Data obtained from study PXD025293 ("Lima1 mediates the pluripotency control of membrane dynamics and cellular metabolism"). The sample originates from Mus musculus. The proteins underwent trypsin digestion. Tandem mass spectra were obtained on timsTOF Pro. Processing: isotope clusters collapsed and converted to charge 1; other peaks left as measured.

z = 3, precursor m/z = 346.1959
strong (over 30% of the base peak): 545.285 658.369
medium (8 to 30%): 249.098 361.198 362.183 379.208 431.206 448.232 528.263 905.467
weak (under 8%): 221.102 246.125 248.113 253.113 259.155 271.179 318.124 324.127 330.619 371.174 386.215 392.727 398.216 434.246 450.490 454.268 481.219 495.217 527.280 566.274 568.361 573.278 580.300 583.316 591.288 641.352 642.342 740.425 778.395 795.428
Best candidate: LQHLPC(+57.02)LR
P(correct): 0.99
Molecular formula: C45H77N15O11S | Bonds covered: 4 of 7 | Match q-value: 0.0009 | Protein: Microtubule-associated protein 1S (Map1s, Q8C052) | Position in protein: 438-445 | Organism: Mus musculus | Precursor neutral mass: 1035.566 Da
Marked peaks: y(4) (545.29); y(5) (658.37); y(3) (448.23); b(3) (379.21); y(3)-NH3 (431.21); y(4)-NH3 (528.26); b(3)-H2O (361.20); b(3)-NH3 (362.18); y(6) (795.43); y(6)-NH3 (778.40); int(LPC(+57.02)) (371.17); y(2)-NH3 (271.18); y(6)²⁺ (398.22)